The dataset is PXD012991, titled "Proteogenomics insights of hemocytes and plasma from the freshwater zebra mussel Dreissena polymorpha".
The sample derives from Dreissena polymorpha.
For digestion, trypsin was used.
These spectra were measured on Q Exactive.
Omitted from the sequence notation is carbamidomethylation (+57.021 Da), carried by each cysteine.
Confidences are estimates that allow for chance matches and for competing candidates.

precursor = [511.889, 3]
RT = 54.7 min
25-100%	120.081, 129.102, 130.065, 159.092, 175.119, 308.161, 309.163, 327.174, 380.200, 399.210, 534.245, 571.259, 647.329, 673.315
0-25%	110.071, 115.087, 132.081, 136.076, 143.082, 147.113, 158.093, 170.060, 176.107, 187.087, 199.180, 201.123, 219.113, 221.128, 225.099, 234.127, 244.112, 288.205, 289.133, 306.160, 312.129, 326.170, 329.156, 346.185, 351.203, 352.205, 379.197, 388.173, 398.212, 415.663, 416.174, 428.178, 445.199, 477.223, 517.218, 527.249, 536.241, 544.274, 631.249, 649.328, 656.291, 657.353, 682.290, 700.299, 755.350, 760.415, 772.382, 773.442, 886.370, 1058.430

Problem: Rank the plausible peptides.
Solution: WFAAGDWEGDSHR (confidence 99%)

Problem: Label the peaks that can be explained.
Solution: 110.071 -> H immonium, 120.081 -> F immonium, 158.093 -> y1-17, 159.092 -> W immonium, 175.119 -> y1, 306.160 -> a2, 399.210 -> y3, 571.259 -> y5, 682.290 -> y6-18, 700.299 -> y6, 1058.430 -> y9
Further peaks fit a co-eluting peptide: DIKSDNVLLGMNGR [z=3] - 346.185 -> y3, 477.223 -> y4, 534.245 -> y5, 647.329 -> y6, 673.315 -> b6, 760.415 -> y7, 772.382 -> b7